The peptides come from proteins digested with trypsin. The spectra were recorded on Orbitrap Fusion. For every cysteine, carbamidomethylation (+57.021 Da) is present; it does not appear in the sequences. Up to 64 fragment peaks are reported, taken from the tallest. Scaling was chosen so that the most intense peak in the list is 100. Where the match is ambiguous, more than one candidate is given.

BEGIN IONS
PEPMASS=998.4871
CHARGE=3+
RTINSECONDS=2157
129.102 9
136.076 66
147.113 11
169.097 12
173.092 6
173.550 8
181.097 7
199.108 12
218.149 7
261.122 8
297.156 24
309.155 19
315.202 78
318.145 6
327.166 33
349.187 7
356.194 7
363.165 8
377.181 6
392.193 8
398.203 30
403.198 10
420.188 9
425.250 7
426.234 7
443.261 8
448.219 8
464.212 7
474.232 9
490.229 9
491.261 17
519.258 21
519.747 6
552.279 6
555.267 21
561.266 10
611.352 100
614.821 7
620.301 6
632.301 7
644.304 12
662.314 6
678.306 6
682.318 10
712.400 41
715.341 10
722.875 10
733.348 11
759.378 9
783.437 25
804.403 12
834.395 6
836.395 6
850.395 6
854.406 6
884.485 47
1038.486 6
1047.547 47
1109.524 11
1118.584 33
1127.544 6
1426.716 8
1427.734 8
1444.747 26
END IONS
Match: AAYGGVYTATTAATSYPTQAYTATPAQPAK
Conf.: 99%
Modifications: none; Elemental formula: C134H201N33O45; Calculated monoisotopic mass: 2992.4454 Da; Precursor mass error: -2.0 ppm; Intensity explained: 83%; Backbone bonds with an ion: 18 of 29; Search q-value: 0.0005
Fragment assignments:
611.352 y6
315.202 y3
136.076 Imm-Y
884.485 y9
1047.547 y10
712.400 y7
327.166 int(PTQ)
1118.584 y11
398.203 int(PTQA)
1444.747 y14
783.437 y8
297.156 int(PAQ)
519.258 b6
309.155 int(PTQ-18)
491.261 a6
169.097 int(PA)
804.403 y15^2
199.108 int(PT)
147.113 y1
1109.524 b12-18
682.318 b7
561.266 int(PTQAY)
722.875 y14^2
420.188 b5
490.229 int(YPTQ)
129.102 y1-18
392.193 a5
363.165 b4
261.122 int(YP)
443.261 y4
181.097 int(PT-18)
464.212 int(TQAY)
218.149 y2
425.250 y4-18
614.821 y12-18^2
426.234 y4-17
836.395 b9-18
662.314 int(PTQAYT)
1038.486 b11-18
854.406 b9
1127.544 b12
377.181 int(YGGV)
173.092 int(TA)